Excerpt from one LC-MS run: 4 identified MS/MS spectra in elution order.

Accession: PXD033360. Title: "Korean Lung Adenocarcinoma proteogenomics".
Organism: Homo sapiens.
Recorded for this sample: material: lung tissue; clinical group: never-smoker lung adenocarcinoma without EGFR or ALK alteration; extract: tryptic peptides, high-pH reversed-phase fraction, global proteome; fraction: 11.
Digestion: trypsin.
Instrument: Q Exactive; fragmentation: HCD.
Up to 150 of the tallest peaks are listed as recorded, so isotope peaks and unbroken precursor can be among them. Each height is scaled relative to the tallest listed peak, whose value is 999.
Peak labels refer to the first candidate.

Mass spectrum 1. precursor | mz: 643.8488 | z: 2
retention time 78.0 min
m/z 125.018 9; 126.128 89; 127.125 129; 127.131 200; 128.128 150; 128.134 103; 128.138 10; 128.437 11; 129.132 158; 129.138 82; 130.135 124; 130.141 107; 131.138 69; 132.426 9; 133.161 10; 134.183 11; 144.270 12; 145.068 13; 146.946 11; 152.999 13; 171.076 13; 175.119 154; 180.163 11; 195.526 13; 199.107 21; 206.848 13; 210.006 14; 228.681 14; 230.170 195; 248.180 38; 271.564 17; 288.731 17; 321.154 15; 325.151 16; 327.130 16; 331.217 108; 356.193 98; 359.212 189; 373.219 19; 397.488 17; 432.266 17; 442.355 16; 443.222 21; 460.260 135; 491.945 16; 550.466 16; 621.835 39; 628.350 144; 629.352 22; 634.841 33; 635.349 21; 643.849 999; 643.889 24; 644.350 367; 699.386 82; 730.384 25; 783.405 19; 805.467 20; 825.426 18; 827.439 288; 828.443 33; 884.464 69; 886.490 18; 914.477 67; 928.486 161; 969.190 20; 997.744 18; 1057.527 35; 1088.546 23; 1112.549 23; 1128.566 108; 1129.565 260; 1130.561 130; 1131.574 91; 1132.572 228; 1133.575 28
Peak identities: {"175.119": "y1 +R", "373.219": "y3 +PT", "730.384": "y7", "928.486": "y9 +TP", "359.212": "b1 +[TMT6plex]-E", "460.260": "b2 +T", "628.350": "b4 +PA", "699.386": "b5 +A", "827.439": "b6 +Q", "914.477": "b7 +S", "356.193": "y3-NH3", "443.222": "y4-NH3", "331.217": "a1", "432.266": "a2", "634.841": "precursor-H2O++", "643.849": "precursor++", "199.107": "TP internal", "230.170": "cleaved tag", "126.128": "reporter ion", "127.125": "reporter ion", "127.131": "reporter ion", "128.128": "reporter ion", "128.134": "reporter ion", "128.138": "reporter ion", "129.132": "reporter ion", "129.138": "reporter ion", "130.135": "reporter ion", "130.141": "reporter ion", "131.138": "reporter ion", "629.352": "b4 isotope", "644.350": "precursor++ isotope", "828.443": "b6 isotope"}
Proposed sequence: [TMT6plex]-ETPAAQSPTR
How sure: 0.99
Elemental formula: C51[13C]4H92N15[15N]O19
Calculated monoisotopic mass: 1285.6829 Da
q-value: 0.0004
Source protein: Smoothelin (SMTN, P53814)
Observed mass: 1285.683 Da

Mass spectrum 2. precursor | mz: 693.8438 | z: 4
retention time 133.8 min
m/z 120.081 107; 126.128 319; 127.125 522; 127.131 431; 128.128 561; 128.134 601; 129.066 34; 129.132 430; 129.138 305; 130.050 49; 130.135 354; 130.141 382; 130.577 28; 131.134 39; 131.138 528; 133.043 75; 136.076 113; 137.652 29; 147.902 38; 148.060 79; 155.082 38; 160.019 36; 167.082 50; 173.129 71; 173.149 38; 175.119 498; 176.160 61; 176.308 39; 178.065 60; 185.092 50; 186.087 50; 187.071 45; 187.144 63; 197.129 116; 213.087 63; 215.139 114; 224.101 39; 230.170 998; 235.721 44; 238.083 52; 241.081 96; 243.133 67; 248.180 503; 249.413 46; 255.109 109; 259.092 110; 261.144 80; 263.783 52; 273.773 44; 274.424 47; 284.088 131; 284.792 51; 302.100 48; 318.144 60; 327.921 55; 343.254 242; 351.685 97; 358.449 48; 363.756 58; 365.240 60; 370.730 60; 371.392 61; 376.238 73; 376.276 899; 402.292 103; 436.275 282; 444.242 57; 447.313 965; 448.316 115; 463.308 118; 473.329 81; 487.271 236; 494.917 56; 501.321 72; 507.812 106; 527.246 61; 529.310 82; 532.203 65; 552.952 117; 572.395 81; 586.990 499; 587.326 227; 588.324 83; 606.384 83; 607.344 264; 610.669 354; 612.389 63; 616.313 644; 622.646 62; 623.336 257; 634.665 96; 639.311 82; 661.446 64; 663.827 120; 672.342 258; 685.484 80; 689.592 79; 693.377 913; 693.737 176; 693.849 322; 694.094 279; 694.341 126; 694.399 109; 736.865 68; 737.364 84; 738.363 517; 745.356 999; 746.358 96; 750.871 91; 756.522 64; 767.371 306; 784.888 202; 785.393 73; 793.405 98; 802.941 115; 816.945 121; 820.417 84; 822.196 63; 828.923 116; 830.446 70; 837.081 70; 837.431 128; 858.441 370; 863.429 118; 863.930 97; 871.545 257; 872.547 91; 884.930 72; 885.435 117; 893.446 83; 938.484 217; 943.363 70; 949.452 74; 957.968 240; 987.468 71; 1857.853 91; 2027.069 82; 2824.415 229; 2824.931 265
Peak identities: {"175.119": "y1 +R", "351.685": "y5++", "672.342": "y10++", "736.865": "y11++ +E", "793.405": "y12++ +L", "828.923": "y13++ +A", "552.952": "y13+++", "893.446": "y14++ +E", "957.968": "y15++ +E", "487.271": "b2 +[TMT6plex]-EQ", "616.313": "b3 +E", "745.356": "b4 +E", "858.441": "b5 +L", "663.827": "y10-NH3++", "784.888": "y12-NH3++", "820.417": "y13-NH3++", "884.930": "y14-NH3++", "949.452": "y15-NH3++", "830.446": "a5", "689.592": "precursor-NH3++++", "693.849": "precursor++++", "230.170": "cleaved tag", "126.128": "reporter ion", "127.125": "reporter ion", "127.131": "reporter ion", "128.128": "reporter ion", "128.134": "reporter ion", "129.132": "reporter ion", "129.138": "reporter ion", "130.135": "reporter ion", "130.141": "reporter ion", "131.134": "reporter ion", "131.138": "reporter ion", "694.094": "precursor++++ isotope", "694.341": "precursor++++ 2nd isotope", "737.364": "y11++ isotope", "746.358": "b4 isotope", "785.393": "y12-NH3++ isotope", "885.435": "y14-NH3++ isotope"}
Proposed sequence: [TMT6plex]-EQEELEEALEVERQENEQRR
How sure: 0.99
Elemental formula: C110[13C]4H187N34[15N]O45
Calculated monoisotopic mass: 2771.3525 Da
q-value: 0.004
Source protein: CDK-activating kinase assembly factor MAT1 (MNAT1, P51948)
Observed mass: 2771.346 Da

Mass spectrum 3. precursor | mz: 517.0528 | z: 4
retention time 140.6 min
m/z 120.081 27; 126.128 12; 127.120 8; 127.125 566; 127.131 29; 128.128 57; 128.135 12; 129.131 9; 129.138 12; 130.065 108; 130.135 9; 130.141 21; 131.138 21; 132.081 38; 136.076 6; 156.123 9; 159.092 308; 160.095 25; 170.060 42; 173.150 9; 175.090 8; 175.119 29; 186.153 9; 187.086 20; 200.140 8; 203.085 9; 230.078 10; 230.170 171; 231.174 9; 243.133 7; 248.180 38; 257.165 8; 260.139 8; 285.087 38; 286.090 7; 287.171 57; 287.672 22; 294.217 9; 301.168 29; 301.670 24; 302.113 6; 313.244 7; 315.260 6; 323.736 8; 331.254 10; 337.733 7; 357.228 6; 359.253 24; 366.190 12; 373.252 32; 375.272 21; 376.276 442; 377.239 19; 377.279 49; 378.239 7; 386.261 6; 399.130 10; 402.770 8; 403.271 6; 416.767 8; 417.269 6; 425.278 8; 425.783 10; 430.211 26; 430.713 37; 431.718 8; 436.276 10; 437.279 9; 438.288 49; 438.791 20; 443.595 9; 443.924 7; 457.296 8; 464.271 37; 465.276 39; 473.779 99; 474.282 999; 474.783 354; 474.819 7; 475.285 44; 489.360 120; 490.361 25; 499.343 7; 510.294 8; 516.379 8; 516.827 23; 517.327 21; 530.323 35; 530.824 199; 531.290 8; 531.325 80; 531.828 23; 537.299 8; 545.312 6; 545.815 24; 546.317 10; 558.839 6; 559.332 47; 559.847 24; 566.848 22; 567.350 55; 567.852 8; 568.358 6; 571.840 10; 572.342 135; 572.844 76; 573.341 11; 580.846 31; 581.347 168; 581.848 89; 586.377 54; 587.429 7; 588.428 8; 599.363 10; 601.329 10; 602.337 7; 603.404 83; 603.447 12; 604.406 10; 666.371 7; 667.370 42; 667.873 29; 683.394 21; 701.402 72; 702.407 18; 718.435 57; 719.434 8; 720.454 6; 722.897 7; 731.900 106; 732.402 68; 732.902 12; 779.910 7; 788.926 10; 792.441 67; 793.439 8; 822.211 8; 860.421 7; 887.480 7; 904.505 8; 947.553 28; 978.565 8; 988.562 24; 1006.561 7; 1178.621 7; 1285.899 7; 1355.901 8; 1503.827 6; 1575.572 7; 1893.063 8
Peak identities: {"376.276": "y1 +K[TMT6plex]", "489.360": "y2 +L", "603.404": "y3 +N", "718.435": "y4 +D", "904.505": "y5 +W", "587.429": "b1 +[TMT6plex]-K[TMT6plex]", "294.217": "b1++", "337.733": "b2++ +S", "373.252": "b3++ +A", "416.767": "b4++ +S", "947.553": "b5 +D", "474.282": "b5++", "530.824": "b6++ +L", "581.347": "b7++ +T", "731.900": "b9++ +WD", "788.926": "b10++ +N", "359.253": "y1-NH3", "586.377": "y3-NH3", "701.402": "y4-NH3", "887.480": "y5-NH3", "465.276": "b5-H2O++", "572.342": "b7-H2O++", "722.897": "b9-H2O++", "779.910": "b10-H2O++", "230.078": "DN internal", "302.113": "WD internal", "159.092": "imm W", "230.170": "cleaved tag", "126.128": "reporter ion", "127.120": "reporter ion", "127.125": "reporter ion", "127.131": "reporter ion", "128.128": "reporter ion", "128.135": "reporter ion", "129.131": "reporter ion", "129.138": "reporter ion", "130.135": "reporter ion", "130.141": "reporter ion", "131.138": "reporter ion", "160.095": "imm W isotope", "231.174": "cleaved tag isotope", "377.279": "y1 isotope", "417.269": "b4++ isotope", "474.783": "b5++ isotope", "475.285": "b5++ 2nd isotope", "490.361": "y2 isotope", "531.325": "b6++ isotope", "531.828": "b6++ 2nd isotope", "572.844": "b7-H2O++ isotope", "573.341": "b7-H2O++ 2nd isotope", "581.848": "b7++ isotope", "604.406": "y3 isotope", "702.407": "y4-NH3 isotope", "719.434": "y4 isotope", "732.402": "b9++ isotope", "732.902": "b9++ 2nd isotope"}
Proposed sequence: [TMT6plex]-K[TMT6plex]SASDLTWDNLK[TMT6plex]
How sure: 0.99
Elemental formula: C84[13C]12H156N19[15N]3O27
Calculated monoisotopic mass: 2064.1824 Da
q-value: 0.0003
Source protein: Serotransferrin (TF, P02787)
Observed mass: 2064.182 Da

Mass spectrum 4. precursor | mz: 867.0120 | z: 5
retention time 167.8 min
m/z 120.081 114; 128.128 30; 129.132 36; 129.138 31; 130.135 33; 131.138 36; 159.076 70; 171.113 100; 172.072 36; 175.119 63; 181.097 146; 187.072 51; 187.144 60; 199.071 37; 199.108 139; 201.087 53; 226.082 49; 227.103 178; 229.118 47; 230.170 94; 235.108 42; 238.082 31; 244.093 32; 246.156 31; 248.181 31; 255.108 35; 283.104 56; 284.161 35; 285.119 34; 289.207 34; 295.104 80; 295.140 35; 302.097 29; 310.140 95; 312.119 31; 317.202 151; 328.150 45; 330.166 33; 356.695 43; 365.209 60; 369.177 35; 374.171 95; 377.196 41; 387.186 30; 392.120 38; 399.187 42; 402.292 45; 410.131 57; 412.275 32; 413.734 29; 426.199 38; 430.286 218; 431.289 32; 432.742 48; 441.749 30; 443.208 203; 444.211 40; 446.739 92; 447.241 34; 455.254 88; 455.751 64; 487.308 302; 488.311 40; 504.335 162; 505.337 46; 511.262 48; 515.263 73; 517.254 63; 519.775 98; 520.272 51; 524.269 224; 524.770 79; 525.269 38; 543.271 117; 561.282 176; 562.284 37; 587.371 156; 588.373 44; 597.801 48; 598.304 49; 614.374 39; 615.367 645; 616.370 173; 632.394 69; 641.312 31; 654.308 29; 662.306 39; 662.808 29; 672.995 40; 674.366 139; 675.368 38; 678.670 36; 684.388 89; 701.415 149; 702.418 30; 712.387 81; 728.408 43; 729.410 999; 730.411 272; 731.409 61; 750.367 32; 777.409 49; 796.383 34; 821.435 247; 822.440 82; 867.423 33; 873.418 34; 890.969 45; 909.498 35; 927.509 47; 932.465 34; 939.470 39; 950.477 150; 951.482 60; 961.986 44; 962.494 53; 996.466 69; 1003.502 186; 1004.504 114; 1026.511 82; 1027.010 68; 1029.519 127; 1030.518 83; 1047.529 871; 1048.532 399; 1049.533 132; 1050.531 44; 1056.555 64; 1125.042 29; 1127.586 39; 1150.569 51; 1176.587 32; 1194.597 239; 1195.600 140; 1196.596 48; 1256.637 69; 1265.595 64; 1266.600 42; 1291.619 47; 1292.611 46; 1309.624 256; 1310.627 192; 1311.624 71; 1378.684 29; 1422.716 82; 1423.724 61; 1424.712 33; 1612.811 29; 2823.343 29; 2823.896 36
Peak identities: {"175.119": "y1 +R", "246.156": "y2 +A", "377.196": "y3 +M", "317.202": "b1 +[TMT6plex]-S", "430.286": "b2 +L", "487.308": "b3 +G", "615.367": "b4 +Q", "729.410": "b5 +N", "927.509": "b7 +PT", "1056.555": "b8 +E", "1127.586": "b9 +A", "1256.637": "b10 +E", "1612.811": "b13 +LQD", "561.282": "y5-CH4SO", "674.366": "y6-CH4SO", "821.435": "y7-CH4SO", "950.477": "y8-CH4SO", "996.466": "y8-H2O", "1047.529": "y9-CH4SO", "1194.597": "y10-CH4SO", "1309.624": "y11-CH4SO", "1422.716": "y12-CH4SO", "412.275": "b2-H2O", "712.387": "b5-NH3", "909.498": "b7-H2O", "289.207": "a1", "402.292": "a2", "587.371": "a4", "701.415": "a5", "244.093": "ADG internal", "302.097": "DAD internal", "310.140": "PTE-H2O internal", "328.150": "PTE internal", "330.166": "TID internal", "374.171": "FPE internal", "387.186": "GTID internal", "399.187": "PTEA internal", "641.312": "PTEAEL internal", "120.081": "imm F", "230.170": "cleaved tag", "128.128": "reporter ion", "129.132": "reporter ion", "129.138": "reporter ion", "130.135": "reporter ion", "131.138": "reporter ion", "431.289": "b2 isotope", "488.311": "b3 isotope", "562.284": "y5-CH4SO isotope", "588.373": "a4 isotope", "616.370": "b4 isotope", "675.368": "y6-CH4SO isotope", "702.418": "a5 isotope", "730.411": "b5 isotope", "731.409": "b5 2nd isotope", "822.440": "y7-CH4SO isotope", "951.482": "y8-CH4SO isotope", "1048.532": "y9-CH4SO isotope", "1049.533": "y9-CH4SO 2nd isotope", "1050.531": "y9-CH4SO 3rd isotope", "1195.600": "y10-CH4SO isotope", "1196.596": "y10-CH4SO 2nd isotope", "1310.627": "y11-CH4SO isotope", "1311.624": "y11-CH4SO 2nd isotope", "1423.724": "y12-CH4SO isotope"}
Proposed sequence: [TMT6plex]-SLGQNPTEAELQDM[Oxidation]INEVDADGNGTIDFPEFLTM[Oxidation]MAR
How sure: 0.85
Alternative assignments: anything else (confidence 0.15)
Elemental formula: C180[13C]4H289N46[15N]O67S3
Calculated monoisotopic mass: 4329.9919 Da
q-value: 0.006
Source protein: Calmodulin-1 (CALM1, P0DP23)
Observed mass: 4330.024 Da